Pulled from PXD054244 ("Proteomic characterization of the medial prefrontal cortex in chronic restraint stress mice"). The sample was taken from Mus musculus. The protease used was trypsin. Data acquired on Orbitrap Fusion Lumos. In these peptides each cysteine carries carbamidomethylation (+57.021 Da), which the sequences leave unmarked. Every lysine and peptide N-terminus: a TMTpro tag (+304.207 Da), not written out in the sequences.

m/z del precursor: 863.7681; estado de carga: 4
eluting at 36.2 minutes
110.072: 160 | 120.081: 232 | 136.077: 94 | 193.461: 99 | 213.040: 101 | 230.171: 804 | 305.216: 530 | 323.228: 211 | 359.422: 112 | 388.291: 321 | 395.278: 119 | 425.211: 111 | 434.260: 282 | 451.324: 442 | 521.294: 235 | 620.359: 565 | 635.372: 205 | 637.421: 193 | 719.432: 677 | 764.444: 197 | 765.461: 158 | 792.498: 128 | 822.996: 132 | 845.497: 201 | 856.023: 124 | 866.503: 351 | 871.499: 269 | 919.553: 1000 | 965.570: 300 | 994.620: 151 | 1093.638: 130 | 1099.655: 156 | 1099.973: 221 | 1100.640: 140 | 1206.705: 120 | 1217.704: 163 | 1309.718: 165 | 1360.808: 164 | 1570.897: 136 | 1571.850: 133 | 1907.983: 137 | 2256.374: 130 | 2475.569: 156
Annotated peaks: y1 (451.324); y3 (637.421); y6 (919.553); y10++ (856.023); b1 (434.260); b2 (521.294); b3 (620.359); b4 (719.432); b5 (866.503); b6 (965.570); b7 (1093.638); b9 (1309.718); b10++ (871.499); KPVY internal (792.498); immonium F (120.081); immonium Y (136.077); intact tag (305.216)
Possible identities: {"ESVVFVQTDKPVYKPGQSVK": "99%"}
Modified residues: only the fixed ones | Formula: C134[13C]28H263N29[15N]8O43 | Calculated monoisotopic mass: 3451.0233 Da | Precursor mass error: +5.8 ppm | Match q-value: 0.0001 | Stretches of unproven order: T8-D9, P11-K14, P15-Q17, S18-V19